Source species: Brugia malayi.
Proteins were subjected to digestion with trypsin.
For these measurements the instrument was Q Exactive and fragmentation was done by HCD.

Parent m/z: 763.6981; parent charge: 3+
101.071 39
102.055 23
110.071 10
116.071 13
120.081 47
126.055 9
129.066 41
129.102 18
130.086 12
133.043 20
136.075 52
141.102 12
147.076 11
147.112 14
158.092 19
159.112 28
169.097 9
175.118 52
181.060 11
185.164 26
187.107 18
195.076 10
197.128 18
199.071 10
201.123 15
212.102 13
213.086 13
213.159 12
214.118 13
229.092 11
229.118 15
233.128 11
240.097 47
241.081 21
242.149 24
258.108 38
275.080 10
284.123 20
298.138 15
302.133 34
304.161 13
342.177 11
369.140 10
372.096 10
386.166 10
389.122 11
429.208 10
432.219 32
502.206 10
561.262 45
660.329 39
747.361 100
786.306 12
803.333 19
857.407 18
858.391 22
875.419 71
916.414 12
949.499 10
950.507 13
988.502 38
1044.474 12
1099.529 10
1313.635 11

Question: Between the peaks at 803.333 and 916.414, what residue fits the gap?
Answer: They sit 113.081 apart, and that matches leucine or isoleucine (L/I) (residue mass 113.084).

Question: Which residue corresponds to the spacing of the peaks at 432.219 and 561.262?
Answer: Measured gap 129.043 versus residue mass 129.043: a match to glutamate (E).

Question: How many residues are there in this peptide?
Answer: The peptide is 19 residues long.

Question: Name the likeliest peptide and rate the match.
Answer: VSDLC(cam)NNLQEQLQSVEQER
Conf.: 0.99

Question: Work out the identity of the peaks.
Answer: [(175.12, "y1"), (304.16, "y2"), (432.22, "y3"), (561.26, "y4"), (660.33, "y5"), (747.36, "y6"), (875.42, "y7"), (988.50, "y8"), (187.11, "b2"), (302.13, "b3"), (803.33, "b7"), (916.41, "b8"), (1044.47, "b9"), (158.09, "y1-NH3"), (857.41, "y7-H2O"), (858.39, "y7-NH3"), (429.21, "y7-H2O^2"), (1099.53, "y9-NH3"), (169.10, "b2-H2O"), (284.12, "b3-H2O"), (786.31, "b7-NH3"), (159.11, "a2"), (201.12, "int. DL-CO"), (229.09, "int. NN"), (229.12, "int. DL"), (240.10, "int. QE-H2O"), (242.15, "int. LQ"), (258.11, "int. QE"), (275.08, "int. C(cam)N"), (342.18, "int. NNL"), (386.17, "int. QEQ"), (389.12, "int. C(cam)NN"), (502.21, "int. LC(cam)NN"), (101.07, "immonium Q"), (102.06, "immonium E"), (133.04, "immonium C(cam)")]